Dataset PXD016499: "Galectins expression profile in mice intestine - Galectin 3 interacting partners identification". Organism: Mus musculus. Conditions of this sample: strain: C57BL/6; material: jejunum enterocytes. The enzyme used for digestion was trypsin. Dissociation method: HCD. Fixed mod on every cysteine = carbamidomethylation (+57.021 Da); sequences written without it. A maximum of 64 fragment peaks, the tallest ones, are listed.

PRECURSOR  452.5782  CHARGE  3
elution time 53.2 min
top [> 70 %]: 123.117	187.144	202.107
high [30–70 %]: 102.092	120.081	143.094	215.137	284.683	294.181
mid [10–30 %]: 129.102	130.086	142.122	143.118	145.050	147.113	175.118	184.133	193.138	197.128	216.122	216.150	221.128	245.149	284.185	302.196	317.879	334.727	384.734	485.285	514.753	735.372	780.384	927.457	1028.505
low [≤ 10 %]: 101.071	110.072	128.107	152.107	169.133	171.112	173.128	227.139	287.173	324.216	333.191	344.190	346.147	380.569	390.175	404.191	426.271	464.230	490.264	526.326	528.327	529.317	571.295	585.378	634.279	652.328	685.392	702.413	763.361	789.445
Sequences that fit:
1) ITITFQDKDFK (confidence 0.99)
Elemental formula: C63H98N14O19
Precursor mass error: -0.4 ppm
Matched intensity: 35%
Backbone bonds with an ion: 7 of 10
Protein: Galectin-2 (Lgals2, Q9CQW5)
Order taken from the database: I1-T2, D7-D9
Explained peaks: 101.071 -> immonium Q, 120.081 -> immonium F, 129.102 -> y1-H2O, 130.086 -> y1-NH3, 147.113 -> y1, 187.144 -> a2, 197.128 -> b2-H2O, 215.137 -> b2, 294.181 -> y2, 464.230 -> y7^2+, 490.264 -> int(ITFQ), 514.753 -> y8^2+, 571.295 -> y9^2+, 652.328 -> y5, 763.361 -> y6-NH3, 780.384 -> y6, 927.457 -> y7, 1028.505 -> y8